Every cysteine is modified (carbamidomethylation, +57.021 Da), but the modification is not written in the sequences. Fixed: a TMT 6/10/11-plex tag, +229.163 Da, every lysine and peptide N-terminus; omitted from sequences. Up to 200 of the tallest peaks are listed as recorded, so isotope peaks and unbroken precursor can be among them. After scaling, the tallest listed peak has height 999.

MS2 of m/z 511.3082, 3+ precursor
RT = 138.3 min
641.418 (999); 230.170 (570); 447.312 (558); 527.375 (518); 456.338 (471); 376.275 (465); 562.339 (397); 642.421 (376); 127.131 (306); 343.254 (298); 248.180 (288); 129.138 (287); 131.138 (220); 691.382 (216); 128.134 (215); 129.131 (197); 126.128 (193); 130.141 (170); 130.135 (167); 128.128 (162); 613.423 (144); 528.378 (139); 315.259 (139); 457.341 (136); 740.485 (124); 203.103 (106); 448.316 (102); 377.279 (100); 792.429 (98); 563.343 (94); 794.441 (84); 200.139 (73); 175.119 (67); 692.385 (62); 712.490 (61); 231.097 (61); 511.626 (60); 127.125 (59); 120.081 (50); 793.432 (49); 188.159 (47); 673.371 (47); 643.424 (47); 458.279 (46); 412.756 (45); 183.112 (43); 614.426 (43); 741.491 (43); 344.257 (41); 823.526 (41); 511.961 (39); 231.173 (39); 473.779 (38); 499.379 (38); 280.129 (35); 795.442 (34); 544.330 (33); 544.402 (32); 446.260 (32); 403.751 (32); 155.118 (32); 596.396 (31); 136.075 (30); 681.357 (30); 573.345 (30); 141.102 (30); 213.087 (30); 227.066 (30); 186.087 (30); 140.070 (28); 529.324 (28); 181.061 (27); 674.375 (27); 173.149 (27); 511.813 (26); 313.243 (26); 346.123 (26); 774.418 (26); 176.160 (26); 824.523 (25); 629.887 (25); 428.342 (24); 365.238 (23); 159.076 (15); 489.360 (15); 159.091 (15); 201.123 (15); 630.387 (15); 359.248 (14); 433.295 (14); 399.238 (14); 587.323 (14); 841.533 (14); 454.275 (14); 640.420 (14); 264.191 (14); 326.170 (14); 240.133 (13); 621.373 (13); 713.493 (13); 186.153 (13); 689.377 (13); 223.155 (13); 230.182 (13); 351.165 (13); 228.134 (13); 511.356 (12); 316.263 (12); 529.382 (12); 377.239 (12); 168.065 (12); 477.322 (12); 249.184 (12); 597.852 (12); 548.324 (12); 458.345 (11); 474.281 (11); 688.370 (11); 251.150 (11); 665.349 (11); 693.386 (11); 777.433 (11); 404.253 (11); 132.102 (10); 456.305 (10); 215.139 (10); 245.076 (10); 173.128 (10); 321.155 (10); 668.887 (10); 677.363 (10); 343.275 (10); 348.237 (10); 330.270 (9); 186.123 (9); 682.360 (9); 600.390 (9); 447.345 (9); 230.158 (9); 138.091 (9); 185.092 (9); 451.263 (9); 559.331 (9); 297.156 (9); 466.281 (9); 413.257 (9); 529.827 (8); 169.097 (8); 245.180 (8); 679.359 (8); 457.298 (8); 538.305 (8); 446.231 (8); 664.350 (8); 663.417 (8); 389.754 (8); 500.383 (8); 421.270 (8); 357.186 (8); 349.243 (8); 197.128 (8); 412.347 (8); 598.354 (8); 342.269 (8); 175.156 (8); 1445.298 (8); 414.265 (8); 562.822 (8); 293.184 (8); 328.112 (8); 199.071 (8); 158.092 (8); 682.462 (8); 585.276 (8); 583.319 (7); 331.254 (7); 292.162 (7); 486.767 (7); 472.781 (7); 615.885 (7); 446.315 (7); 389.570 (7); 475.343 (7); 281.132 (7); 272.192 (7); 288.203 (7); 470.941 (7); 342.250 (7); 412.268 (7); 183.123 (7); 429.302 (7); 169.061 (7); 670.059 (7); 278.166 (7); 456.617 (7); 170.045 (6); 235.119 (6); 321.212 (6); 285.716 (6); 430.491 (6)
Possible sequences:
1. ILANVTEDAK, 99%
Modified residues: only the fixed ones | Molecular formula: C62[13C]8H120N14[15N]2O21 | Theoretical neutral mass: 1530.9023 Da | Precursor error: +0.3 ppm | Explained intensity: 79% | Bond coverage: 9 of 9 | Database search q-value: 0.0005 | Taxon: Homo sapiens | Observed mass: 1530.903 Da | Order taken from the database: none
Labelled peaks:
reporter 126.128
reporter 127.125
reporter 127.131
reporter 128.128
reporter 128.134
reporter 129.131
reporter 129.138
reporter 130.135
reporter 130.141
reporter 131.138
int AN-CO 158.092
int VT-CO 173.128
int VT-H2O 183.112
int AN 186.087
int VT 201.123
int TE-CO 203.103
int TE-H2O 213.087
int ED-H2O 227.066
tag ion 230.170
int TE 231.097
tag ion isotope 231.173
int ED 245.076
a(1) 315.259
a(1) isotope 316.263
int TED-H2O 328.112
b(1) 343.254
b(1) isotope 344.257
int TED 346.123
y(1)-NH3 359.248
y(1) 376.275
y(1) isotope 377.279
a(2) 428.342
y(2)-H2O 429.302
y(2) 447.312
y(2) isotope 448.316
b(2) 456.338
b(2) isotope 457.341
b(2) 2nd isotope 458.345
a(3) 499.379
a(3) isotope 500.383
b(3) 527.375
b(3) isotope 528.378
b(3) 2nd isotope 529.382
y(3)-H2O 544.330
y(3) 562.339
y(3) isotope 563.343
a(4) 613.423
a(4) isotope 614.426
b(4) 641.418
b(4) isotope 642.421
b(4) 2nd isotope 643.424
y(4)-H2O 673.371
y(4)-H2O isotope 674.375
y(4) 691.382
y(4) isotope 692.385
y(4) 2nd isotope 693.386
a(5) 712.490
a(5) isotope 713.493
b(5) 740.485
b(5) isotope 741.491
y(5)-H2O 774.418
y(5) 792.429
y(5) isotope 793.432
b(6)-H2O 823.526
b(6)-H2O isotope 824.523
b(6) 841.533

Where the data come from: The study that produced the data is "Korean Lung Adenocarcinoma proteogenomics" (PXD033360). Sample source (organism): Homo sapiens. Conditions of this sample: material: lung tissue; clinical group: never-smoker lung adenocarcinoma without EGFR or ALK alteration; extract: tryptic peptides, high-pH reversed-phase fraction, global proteome; fraction: 2. The peptides result from digestion with trypsin. Fragment spectra were generated by HCD and measured on Q Exactive.